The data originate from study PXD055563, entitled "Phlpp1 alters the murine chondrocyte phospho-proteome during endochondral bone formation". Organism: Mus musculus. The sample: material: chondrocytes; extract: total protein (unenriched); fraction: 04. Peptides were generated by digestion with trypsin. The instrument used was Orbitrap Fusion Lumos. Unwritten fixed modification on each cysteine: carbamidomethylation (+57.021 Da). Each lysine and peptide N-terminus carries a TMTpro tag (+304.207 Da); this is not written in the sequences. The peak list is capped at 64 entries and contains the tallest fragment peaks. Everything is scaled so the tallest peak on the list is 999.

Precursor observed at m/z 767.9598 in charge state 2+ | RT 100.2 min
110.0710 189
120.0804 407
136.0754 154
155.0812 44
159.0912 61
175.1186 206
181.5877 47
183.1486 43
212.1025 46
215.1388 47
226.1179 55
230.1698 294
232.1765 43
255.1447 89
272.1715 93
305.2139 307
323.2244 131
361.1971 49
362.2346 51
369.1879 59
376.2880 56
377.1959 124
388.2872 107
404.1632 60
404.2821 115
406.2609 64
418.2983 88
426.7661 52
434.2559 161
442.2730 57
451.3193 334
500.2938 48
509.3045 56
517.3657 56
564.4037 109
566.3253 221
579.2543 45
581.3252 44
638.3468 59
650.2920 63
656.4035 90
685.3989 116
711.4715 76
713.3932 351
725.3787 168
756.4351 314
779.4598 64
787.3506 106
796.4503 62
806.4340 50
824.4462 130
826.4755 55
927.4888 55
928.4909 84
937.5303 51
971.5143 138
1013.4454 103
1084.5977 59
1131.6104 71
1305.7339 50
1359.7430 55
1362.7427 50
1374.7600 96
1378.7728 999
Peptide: EFGSVFLK
Reliability: almost certain, 99%
Modified residues: only the fixed ones | Calculated monoisotopic mass: 1533.9052 Da | Error: -0.1 ppm | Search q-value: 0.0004 | Protein match: URB2 ribosome biogenesis 2 homolog (S. cerevisiae) (Urb2, E9Q7L1) | Residues: 1362-1369 | Protein's organism: Mus musculus | Neutral mass: 1533.905 Da | Order taken from the database: none
Fragment assignments:
y1	451.32
y2	564.40
y3	711.47
b1	434.26
b2	581.33
b3	638.35
b4	725.38
b5	824.45
b6	971.51
b7	1084.60
b5-H2O	806.43
a1	406.26
a5	796.45
imm F	120.08
intact tag	305.21
Likely co-fragmented peptide: GFGFITFTNPEHASDAMR (3+, m/z 768.05): y1 175.12, y3 377.20, b2 509.30, b3 566.33, y5 579.25, y6 650.29, b4 713.39, y7 787.35, b5 826.48, y9 1013.45